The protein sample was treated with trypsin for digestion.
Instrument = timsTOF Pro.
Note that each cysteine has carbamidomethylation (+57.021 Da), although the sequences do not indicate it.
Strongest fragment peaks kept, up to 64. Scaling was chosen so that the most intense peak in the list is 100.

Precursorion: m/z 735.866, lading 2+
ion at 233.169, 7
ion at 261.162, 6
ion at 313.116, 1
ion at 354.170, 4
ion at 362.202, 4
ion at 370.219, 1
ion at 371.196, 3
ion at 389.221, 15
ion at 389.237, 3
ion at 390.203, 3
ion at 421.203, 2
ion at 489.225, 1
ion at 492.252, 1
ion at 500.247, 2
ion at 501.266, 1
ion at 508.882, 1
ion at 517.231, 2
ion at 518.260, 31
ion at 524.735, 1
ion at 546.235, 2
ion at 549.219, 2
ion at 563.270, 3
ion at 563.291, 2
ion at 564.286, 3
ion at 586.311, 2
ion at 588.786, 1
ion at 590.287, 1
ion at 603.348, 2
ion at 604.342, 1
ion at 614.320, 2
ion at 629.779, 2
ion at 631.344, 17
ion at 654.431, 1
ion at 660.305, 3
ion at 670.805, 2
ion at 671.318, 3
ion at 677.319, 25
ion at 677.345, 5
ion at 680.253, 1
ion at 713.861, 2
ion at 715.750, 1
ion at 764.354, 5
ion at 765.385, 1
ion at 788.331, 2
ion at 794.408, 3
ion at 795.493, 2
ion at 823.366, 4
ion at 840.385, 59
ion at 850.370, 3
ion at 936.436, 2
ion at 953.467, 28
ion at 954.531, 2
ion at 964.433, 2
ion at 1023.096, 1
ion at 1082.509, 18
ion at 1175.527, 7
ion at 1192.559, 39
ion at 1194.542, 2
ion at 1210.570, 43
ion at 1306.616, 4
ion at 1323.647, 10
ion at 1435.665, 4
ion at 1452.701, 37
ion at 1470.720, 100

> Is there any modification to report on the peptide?
No reportable modification.

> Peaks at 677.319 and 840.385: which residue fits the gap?
That is a gap of 163.066, so it matches tyrosine (Y) (residue mass 163.063).

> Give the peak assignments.
b2 at 261.162, y3 at 362.202, b3 at 389.221, b4-H2O at 500.247, b4 at 518.260, a5 at 603.348, b5-NH3 at 614.320, b5 at 631.344, y6 at 677.319, b6 at 794.408, y7 at 840.385, y8-NH3 at 936.436, y8 at 953.467, y9 at 1082.509, y10-H2O at 1192.559, y10 at 1210.570, b11-H2O at 1306.616, y11 at 1323.647, precursor at 1470.720

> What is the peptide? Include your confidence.
1. FLQEIYNSNSQK (0.99)

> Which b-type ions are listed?
b2, b3, b4, b5 and b6.